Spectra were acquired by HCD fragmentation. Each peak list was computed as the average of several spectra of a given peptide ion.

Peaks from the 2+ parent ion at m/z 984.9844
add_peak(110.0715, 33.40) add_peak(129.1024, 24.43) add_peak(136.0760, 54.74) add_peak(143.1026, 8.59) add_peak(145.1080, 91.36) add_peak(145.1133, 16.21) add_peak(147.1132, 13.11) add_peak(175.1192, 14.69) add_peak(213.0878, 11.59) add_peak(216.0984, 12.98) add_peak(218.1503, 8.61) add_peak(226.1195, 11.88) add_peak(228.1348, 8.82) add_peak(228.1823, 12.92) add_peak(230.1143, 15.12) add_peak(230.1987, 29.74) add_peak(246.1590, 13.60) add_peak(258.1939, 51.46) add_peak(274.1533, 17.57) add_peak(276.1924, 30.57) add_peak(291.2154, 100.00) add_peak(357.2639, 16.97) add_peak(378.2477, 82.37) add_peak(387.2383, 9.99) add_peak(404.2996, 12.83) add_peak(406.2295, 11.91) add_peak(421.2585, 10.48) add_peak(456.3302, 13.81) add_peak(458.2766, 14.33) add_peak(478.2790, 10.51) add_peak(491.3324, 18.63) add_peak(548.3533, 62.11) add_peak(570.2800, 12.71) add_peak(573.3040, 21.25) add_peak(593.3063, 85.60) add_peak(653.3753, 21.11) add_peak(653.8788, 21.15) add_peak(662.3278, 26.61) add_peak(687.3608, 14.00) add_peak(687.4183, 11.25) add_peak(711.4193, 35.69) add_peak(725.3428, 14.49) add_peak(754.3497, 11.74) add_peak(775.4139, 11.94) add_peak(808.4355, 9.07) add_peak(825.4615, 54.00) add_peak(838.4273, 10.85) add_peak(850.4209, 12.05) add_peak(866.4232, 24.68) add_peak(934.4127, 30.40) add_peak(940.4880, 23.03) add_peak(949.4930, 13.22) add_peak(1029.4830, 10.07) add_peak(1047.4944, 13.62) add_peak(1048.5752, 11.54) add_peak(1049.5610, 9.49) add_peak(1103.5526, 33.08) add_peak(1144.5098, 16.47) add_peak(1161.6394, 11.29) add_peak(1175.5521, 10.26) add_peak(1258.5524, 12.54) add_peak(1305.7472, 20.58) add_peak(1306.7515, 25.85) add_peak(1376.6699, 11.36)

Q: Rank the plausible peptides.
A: (itraq4)-IYGDC(cam)IYDNYGLSK(itraq4) (almost certain, 99%)

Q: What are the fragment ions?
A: 291.2154 y1 | 378.2477 y2 | 491.3324 y3 | 548.3533 y4 | 711.4193 y5 | 825.4615 y6 | 940.4880 y7 | 1103.5526 y8 | 1376.6699 y10 | 258.1939 b1 | 421.2585 b2 | 478.2790 b3 | 593.3063 b4 | 866.4232 b6 | 1029.4830 b7 | 1144.5098 b8 | 1258.5524 b9 | 808.4355 y6-NH3 | 230.1987 a1 | 838.4273 a6 | 136.0760 immonium Y | 145.1080 cleaved tag

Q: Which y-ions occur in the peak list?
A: y1, y2, y3, y4, y5, y6, y7, y8 and y10.